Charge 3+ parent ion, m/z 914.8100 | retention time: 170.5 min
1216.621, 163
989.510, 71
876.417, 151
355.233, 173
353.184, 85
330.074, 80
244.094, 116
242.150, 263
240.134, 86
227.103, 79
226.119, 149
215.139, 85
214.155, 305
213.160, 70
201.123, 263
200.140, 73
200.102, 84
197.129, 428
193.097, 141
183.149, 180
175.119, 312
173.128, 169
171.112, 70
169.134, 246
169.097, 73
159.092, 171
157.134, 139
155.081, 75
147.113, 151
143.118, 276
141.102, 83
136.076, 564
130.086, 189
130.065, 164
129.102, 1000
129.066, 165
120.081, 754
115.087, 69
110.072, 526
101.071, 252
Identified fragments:
175.119	y1 +R
876.417	y7
989.510	y8 +L
1216.621	y11 +GAV
242.150	b2 +QL
355.233	b3 +L
101.071	a1
214.155	a2
Rank 1: QLLAQQLGAESADSIGAVLNSKDEQR as its M+1 isotope
Chance of being right: 60%
Not ruled out: other [40%]

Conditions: The sample was sourced from Homo sapiens. Sample details: strain: HUVEC (primary human umbilical vein endothelial cells); material: endothelial cells; extract: cytoplasmic protein fraction; treatment: untreated control; method: Q Exactive, data-dependent acquisition, label-free. Protein cleavage by trypsin. Precursors were fragmented using HCD.